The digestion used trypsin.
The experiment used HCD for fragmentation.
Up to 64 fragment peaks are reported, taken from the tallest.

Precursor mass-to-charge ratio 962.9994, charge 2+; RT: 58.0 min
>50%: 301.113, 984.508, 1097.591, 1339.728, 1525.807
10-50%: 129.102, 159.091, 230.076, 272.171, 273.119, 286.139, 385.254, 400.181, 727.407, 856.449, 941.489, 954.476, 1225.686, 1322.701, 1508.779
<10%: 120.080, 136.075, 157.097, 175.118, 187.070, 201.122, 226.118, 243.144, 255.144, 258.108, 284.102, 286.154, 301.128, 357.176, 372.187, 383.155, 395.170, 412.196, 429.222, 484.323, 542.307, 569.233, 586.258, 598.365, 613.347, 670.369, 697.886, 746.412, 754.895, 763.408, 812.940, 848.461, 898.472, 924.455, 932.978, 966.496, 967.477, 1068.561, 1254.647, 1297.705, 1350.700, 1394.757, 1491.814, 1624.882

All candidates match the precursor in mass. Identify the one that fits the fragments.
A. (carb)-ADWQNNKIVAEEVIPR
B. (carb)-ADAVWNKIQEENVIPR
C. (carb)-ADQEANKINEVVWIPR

Selected: B, (carb)-ADAVWNKIQEENVIPR.

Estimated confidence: very high
Identified fragments:
b3 301.113
y12 1525.807
y9 1097.591
y8 984.508
y11 1339.728
b4 400.181
y10 1225.686
b2 230.076
y2 272.171
y7 856.449
a3 273.119
y6 727.407
b8 941.489
internal DAV 286.139
imm. W 159.091
parent-NH3++ 954.476
y3 385.254
y12-NH3 1508.779
y11-NH3 1322.701
y1 175.118
y12++ 763.408
y5 598.365
y10++ 613.347
y13 1624.882
internal WNK 429.222
internal NK 243.144
y8-NH3 967.477
y11++ 670.369
internal QE 258.108
internal WN 301.128
b5 586.258
y2-NH3 255.144
y14++ 848.461
y13++ 812.940
internal WNKI 542.307
y8-H2O 966.496
y12-NH3++ 754.895
b8-NH3 924.455
internal DA 187.070
a4 372.187
internal VW 286.154
y4 484.323